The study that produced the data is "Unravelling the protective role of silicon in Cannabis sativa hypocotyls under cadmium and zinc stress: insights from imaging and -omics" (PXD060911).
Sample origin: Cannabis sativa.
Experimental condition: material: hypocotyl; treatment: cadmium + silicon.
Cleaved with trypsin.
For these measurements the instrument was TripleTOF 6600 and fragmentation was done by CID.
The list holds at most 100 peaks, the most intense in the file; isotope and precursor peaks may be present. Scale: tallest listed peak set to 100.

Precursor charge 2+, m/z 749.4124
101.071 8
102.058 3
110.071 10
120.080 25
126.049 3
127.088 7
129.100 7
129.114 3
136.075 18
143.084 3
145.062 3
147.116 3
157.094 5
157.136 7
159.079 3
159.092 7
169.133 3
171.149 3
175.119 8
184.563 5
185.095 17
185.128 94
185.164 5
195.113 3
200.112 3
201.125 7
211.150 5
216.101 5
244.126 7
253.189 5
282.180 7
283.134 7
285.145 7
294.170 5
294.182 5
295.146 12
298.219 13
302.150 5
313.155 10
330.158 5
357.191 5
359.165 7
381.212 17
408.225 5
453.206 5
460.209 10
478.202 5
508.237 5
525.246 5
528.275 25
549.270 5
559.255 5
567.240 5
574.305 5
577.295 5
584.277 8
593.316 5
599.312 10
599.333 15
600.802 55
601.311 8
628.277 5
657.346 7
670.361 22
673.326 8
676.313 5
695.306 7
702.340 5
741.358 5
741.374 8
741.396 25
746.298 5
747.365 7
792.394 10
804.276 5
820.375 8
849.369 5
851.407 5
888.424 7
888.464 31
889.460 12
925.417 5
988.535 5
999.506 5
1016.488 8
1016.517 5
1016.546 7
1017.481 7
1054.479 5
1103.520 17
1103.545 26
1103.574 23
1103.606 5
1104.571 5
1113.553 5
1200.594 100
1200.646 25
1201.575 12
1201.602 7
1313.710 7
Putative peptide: IALPSQFAAAFSFK
Est. probability: 99%
Alternative assignments: none in contention
Modified residues: none | Precursor mass error: +5.0 ppm | Bond coverage: 11 of 13 | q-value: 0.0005 | Order not shown by the fragments: I1-A2, F13-K14
Ion assignments: y2 = 294.18; y3 = 381.21; y4 = 528.28; y5 = 599.31; y6 = 670.36; y7 = 741.40; y8 = 888.46; y9 = 1016.52; y10 = 1103.55; y11 = 1200.59; y11^2+ = 600.80; y12 = 1313.71; y12^2+ = 657.35; b2 = 185.13; y9-NH3 = 999.51; a2 = 157.14; internal ALP = 282.18; imm. Q = 101.07; imm. F = 120.08; y8 M+1 = 889.46; y11 M+1 = 1201.60